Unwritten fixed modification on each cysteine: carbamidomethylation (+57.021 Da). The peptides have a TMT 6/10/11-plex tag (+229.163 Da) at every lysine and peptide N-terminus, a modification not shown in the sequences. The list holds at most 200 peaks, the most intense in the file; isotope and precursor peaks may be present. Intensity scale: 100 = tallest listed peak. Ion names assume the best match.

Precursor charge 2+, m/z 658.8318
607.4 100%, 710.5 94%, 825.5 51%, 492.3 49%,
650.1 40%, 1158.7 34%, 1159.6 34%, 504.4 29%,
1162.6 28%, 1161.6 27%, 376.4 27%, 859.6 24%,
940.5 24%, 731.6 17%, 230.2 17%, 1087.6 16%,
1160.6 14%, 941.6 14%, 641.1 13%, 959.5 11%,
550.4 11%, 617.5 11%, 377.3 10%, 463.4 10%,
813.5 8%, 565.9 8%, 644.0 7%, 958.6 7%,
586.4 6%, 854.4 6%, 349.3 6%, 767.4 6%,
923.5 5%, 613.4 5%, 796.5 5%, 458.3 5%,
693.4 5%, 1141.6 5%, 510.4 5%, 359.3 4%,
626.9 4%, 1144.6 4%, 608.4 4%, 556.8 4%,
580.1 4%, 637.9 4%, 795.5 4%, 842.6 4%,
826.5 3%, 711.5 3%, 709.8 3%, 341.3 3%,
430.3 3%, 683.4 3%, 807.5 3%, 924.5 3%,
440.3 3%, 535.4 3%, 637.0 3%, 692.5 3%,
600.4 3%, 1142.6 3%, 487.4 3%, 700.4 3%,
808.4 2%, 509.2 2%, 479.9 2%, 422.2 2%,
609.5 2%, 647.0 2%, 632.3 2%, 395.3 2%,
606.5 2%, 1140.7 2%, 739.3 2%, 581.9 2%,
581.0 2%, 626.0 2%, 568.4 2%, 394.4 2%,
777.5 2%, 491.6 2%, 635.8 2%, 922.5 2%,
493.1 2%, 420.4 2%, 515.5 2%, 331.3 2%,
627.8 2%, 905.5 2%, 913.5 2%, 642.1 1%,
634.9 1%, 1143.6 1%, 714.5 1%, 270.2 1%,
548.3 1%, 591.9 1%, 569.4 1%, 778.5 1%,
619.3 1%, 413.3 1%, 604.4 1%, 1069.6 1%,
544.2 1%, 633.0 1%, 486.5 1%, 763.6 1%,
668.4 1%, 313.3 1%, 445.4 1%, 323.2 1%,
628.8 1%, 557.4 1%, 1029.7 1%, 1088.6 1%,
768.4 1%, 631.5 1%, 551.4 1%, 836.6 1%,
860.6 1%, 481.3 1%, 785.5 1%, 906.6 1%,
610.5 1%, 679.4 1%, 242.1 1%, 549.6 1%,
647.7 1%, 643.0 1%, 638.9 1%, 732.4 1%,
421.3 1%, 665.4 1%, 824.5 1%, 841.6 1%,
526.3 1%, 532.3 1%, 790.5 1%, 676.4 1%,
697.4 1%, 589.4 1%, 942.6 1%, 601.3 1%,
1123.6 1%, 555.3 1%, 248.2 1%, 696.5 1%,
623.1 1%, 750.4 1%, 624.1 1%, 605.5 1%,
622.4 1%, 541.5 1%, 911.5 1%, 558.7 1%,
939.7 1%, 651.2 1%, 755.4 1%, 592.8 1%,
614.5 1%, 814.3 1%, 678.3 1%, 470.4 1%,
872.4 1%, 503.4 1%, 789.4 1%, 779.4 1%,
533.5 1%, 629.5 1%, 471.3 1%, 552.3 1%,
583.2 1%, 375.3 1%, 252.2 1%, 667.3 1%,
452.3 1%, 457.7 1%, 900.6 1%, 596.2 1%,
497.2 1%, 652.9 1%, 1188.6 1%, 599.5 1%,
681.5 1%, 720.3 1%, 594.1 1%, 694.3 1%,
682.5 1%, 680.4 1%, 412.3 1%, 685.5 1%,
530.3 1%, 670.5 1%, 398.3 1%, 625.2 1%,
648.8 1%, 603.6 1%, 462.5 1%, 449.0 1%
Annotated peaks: 376.4 y1 +K, 463.4 y2 +S, 550.4 y3 +S, 710.5 y4 +C, 825.5 y5 +D, 940.5 y6 +D, 377.3 b1 +F, 492.3 b2 +D, 607.4 b3 +D, 767.4 b4 +C, 854.4 b5 +S, 359.3 y1-NH3, 692.5 y4-H2O, 693.4 y4-NH3, 807.5 y5-H2O, 349.3 a1, 650.1 parent-H2O(2+), 493.1 b2 13C, 551.4 y3 13C, 608.4 b3 13C, 694.3 y4-NH3 13C, 711.5 y4 13C, 768.4 b4 13C
Putative peptide: FDDCSSK
Estimated probability: 0.99
Mods: only the fixed ones
Error: +0.5 ppm
Precursor neutral mass: 1315.649 Da

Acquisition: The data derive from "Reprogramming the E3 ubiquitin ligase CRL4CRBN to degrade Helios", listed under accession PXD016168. The sample was taken from Homo sapiens. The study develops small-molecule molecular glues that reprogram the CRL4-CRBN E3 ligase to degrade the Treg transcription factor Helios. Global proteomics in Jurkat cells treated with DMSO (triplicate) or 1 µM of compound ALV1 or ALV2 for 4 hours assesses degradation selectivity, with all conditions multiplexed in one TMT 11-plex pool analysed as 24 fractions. Recorded for this sample: run type: fraction series; strain: Jurkat; material: cells; health: T-cell acute lymphoblastic leukemia cell line; time: 4 hours; tmt channels: vehicle (DMSO) x3, ALV1 1 µM, ALV2 1 µM; fraction: 15. Digested with trypsin. Acquired on Orbitrap Fusion Lumos with CID. Expect fragment mass errors of up to 0.5 m/z.